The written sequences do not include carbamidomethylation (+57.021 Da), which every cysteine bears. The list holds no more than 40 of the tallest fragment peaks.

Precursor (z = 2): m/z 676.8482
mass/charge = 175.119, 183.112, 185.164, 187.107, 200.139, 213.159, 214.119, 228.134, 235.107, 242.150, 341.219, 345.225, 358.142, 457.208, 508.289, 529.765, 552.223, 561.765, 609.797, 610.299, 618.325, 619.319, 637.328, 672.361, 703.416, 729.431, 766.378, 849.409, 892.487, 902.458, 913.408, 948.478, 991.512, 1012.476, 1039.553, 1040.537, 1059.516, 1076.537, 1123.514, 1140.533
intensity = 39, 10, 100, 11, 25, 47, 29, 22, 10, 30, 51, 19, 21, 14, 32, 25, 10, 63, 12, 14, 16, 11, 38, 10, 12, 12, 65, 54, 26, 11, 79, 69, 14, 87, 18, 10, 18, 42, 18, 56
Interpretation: VLQVM[+15.9949]EEYGLR (0.99)
Modified residues: oxidation on M5
Calculated monoisotopic mass: 1351.6806 Da
Error: +0.9 ppm
Intensity explained: 77%
Protein match: Phosphoenolpyruvate synthase (ppsA, O67899)
Residues: 715-725
Protein's organism: Aquifex aeolicus
Stretches of unproven order: V1-L2, G9-L10
Identified fragments: y1 at 175.12, a2 at 185.16, internal-QV-CO at 200.14, b2 at 213.16, internal-QV at 228.13, internal-LQ at 242.15, b3 at 341.22, y3 at 345.23, y7²⁺ at 457.21, y4 at 508.29, y9-H2O²⁺ at 561.77, y5-H2O at 619.32, y5 at 637.33, y6 at 766.38, y7-CH4SO at 849.41, y7 at 913.41, y8-CH4SO at 948.48, y8 at 1012.48, y9-CH4SO at 1076.54, y9-NH3 at 1123.51, y9 at 1140.53

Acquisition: This one is from Aquifex aeolicus. Shotgun proteomic profiling of the chemolithoautotrophic hyperthermophile Aquifex aeolicus grown on hydrogen, thiosulfate and CO2, to check which carbon fixation enzymes (reverse TCA cycle, putative Wood-Ljungdahl-like pathway) are produced. These two runs are duplicate total-protein extracts prepared with the S-Trap method; there is no experimental contrast. The sample: strain: VF5; material: cells; medium: SME mineral medium with H2/CO2 and thiosulfate; time: late exponential phase; extract: soluble fraction. Cleavage enzyme: trypsin. Mass spectrometer Q Exactive, fragmentation HCD.